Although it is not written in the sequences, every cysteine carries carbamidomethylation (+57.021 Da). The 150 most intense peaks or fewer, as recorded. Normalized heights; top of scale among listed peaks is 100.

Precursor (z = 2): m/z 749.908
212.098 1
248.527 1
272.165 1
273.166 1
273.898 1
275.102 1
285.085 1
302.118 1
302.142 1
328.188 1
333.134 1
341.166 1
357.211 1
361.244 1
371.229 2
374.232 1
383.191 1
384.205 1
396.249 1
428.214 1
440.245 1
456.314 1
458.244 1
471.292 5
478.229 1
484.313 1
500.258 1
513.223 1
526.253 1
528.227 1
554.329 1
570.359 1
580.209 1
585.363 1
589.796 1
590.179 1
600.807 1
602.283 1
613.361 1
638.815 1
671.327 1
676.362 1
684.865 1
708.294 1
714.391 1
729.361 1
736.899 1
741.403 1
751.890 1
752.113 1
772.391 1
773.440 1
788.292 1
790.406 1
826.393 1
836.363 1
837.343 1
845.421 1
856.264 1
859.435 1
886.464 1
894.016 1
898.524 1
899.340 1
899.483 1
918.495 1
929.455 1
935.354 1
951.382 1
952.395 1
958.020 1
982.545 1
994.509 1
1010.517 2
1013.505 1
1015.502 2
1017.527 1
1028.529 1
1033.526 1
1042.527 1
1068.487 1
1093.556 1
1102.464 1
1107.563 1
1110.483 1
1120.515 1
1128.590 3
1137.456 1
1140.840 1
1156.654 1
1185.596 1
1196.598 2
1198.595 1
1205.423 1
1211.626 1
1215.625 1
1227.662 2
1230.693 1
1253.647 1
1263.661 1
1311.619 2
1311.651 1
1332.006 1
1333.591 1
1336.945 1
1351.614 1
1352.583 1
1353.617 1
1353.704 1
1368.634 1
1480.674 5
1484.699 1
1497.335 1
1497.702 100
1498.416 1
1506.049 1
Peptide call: AK(+72.02)VLEDNSVPQVK
ID confidence: 0.40
Alternative assignments: none found
Ion assignments:
272.165: b2
357.211: y3-NH3
371.229: b3
471.292: y4
484.313: b4
570.359: y5
585.363: a5
613.361: b5
714.391: y12++
741.403: parent-NH3++
886.464: y8
929.455: b8
1010.517: b9-H2O
1015.502: y9
1028.529: b9
1107.563: b10-H2O
1128.590: y10
1227.662: y11
1253.647: b11

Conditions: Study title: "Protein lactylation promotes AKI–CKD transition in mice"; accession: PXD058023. Species sampled: Mus musculus. The sample: material: kidney. Proteins were digested with trypsin. The data come from timsTOF Pro. These are deconvoluted peaks, so an ion of higher charge, the precursor included, can appear at its 1+ m/z.